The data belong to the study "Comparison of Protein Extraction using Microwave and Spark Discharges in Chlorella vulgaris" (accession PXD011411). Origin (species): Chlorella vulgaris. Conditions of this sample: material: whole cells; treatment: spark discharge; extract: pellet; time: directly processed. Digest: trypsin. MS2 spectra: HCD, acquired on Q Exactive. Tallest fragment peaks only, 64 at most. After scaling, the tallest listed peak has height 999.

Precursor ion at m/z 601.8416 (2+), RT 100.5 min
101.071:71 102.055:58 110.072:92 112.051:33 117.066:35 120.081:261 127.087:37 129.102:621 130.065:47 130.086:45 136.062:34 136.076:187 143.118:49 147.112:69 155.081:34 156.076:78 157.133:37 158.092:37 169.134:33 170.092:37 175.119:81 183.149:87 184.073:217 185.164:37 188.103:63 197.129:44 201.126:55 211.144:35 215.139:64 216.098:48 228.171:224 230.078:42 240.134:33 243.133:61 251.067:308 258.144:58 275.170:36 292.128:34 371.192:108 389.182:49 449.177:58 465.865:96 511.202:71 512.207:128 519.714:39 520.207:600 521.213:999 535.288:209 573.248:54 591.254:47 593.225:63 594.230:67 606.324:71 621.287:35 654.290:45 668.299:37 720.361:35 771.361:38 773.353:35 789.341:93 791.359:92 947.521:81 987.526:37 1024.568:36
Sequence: (+57.02)-VVDLLAPYQK (confidence 75%); alternatively something else (confidence 25%)
Interpreted peaks:
| m/z | ion |
|---|---|
| 101.071 | Q immonium |
| 129.102 | a1 |
| 130.086 | y1-NH3 |
| 136.076 | Y immonium |
| 147.112 | y1 |
| 228.171 | a2 |
| 258.144 | y2-NH3 |
| 275.170 | y2 |
| 371.192 | b3 |
| 389.182 | int(PYQ) |
| 535.288 | y4 |
| 606.324 | y5 |
| 947.521 | y8 |